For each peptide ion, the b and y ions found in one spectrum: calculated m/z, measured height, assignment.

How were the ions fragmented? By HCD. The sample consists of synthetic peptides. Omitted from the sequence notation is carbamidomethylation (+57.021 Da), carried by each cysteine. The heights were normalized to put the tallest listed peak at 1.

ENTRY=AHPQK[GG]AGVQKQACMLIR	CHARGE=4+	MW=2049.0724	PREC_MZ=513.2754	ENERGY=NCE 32
mass,Intensity,Ion
175.12,0.26,y1+
209.10,1.00,b2+
288.20,0.14,y2+
401.29,0.13,y3+
434.21,0.05,b4+
446.23,0.06,y7++
510.28,0.11,y8++
532.33,0.23,y4+
574.31,0.09,y9++
614.67,0.31,y15+++
652.35,0.31,y11++
679.87,0.10,b12++
687.87,0.22,y12++
692.36,0.28,y5+
747.39,0.08,b6+
763.40,0.47,y6+
808.94,0.14,y13++
891.45,0.46,y7+
1019.55,0.13,y8+

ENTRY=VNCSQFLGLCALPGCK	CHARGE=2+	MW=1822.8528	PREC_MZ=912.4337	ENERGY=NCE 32
mass,Intensity,Ion
147.11,0.05,y1+
214.12,0.07,b2+
307.14,0.06,y2+
364.16,0.07,y3+
374.15,0.07,b3+
461.22,1.00,y4+
574.30,0.09,y5+
645.34,0.04,y6+
736.31,0.03,b6+
805.37,0.11,y7+
849.39,0.02,b7+
918.45,0.05,y8+
975.48,0.25,y9+
1019.50,0.02,b9+
1088.56,0.13,y10+
1235.63,0.08,y11+
1363.69,0.02,y12+
1450.72,0.03,y13+

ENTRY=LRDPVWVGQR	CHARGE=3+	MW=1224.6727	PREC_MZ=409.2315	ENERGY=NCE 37
mass,Intensity,Ion
175.12,0.38,y1+
193.11,0.08,b3++
270.19,0.15,b2+
303.18,0.07,y2+
323.18,0.01,y5++
360.20,1.00,y3+
384.21,0.03,b6++
385.22,0.77,b3+
459.27,0.77,y4+
482.27,0.27,b4+
581.34,0.49,b5+
645.35,0.40,y5+
767.42,0.10,b6+